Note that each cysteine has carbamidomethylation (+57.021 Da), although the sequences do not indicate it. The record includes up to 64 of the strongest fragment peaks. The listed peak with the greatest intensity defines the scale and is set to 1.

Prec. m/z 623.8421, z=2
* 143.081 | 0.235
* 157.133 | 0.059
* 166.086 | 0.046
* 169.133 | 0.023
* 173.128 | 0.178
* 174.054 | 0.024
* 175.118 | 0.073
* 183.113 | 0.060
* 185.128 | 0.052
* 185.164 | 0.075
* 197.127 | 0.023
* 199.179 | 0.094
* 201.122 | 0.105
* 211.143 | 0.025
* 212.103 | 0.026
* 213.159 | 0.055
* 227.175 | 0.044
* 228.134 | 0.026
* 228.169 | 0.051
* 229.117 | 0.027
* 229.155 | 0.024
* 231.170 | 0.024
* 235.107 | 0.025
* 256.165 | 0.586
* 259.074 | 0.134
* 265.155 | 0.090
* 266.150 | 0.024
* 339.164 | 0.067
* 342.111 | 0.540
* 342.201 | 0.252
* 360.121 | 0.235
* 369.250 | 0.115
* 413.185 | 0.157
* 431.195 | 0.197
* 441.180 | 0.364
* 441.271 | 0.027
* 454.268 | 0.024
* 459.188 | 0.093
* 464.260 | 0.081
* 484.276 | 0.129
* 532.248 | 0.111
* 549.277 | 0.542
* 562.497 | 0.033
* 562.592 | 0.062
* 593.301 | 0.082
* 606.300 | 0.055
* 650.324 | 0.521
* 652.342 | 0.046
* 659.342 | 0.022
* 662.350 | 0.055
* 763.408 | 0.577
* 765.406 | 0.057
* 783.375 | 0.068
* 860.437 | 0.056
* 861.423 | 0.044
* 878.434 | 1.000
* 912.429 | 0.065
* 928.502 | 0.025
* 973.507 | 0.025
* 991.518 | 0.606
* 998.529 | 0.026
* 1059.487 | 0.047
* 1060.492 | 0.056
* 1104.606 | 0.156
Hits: {"(carb)-VILDLTPNYR": "very high"}
Mods: carbamylation on the N-terminus
Calculated mass: 1245.6717 Da
Share of listed intensity explained: 60%
Source protein: Amino acid transporter heavy chain SLC3A2 (SLC3A2, P08195)
Order not fixed by the main ion series: P7-Y9
Annotation:
b1 143.081
y1 175.118
int(IL-CO) 199.179
int(LD-CO) 201.122
int(PN) 212.103
int(IL) 227.175
a2 228.169
int(LD) 229.117
b2 256.165
int(ILD) 342.201
b3 369.250
b4 484.276
y4-NH3 532.248
y4 549.277
y5 650.324
y6 763.408
y7 878.434
y8-H2O 973.507
y8 991.518
y9 1104.606

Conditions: The sample under study is from Homo sapiens. Digested with trypsin. Fragmentation was done with HCD.